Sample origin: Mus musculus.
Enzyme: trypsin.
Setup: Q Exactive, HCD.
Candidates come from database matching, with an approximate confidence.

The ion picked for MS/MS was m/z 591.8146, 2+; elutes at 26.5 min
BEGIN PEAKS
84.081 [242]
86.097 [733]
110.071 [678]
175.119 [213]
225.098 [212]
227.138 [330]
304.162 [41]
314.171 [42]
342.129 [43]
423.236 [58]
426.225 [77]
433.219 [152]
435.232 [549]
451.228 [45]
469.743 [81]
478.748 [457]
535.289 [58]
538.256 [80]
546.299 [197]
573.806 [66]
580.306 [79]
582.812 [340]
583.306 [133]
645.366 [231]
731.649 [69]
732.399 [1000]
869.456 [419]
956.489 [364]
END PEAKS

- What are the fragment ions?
  y1 +R at 175.119; y2 +E at 304.162; y3 +K(gg) at 546.299; y4 +V at 645.366; y5 +S at 732.399; y6 +H at 869.456; y6++ at 435.232; y7 +S at 956.489; y7++ at 478.748; y8++ +L at 535.289; b2 +(ac)-AL at 227.138; b3 +S at 314.171; b4 +H at 451.228; b5 +S at 538.256; y6-H2O++ at 426.225; y7-H2O++ at 469.743; b4-H2O at 433.219; a4 at 423.236; precursor-H2O++ at 582.812; precursor-NH3++ at 583.306; internal SH at 225.098; L/I immonium at 86.097; H immonium at 110.071

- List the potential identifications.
  (ac)-ALSHSVK(gg)ER (very strong)

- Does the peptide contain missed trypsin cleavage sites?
  No missed cleavages.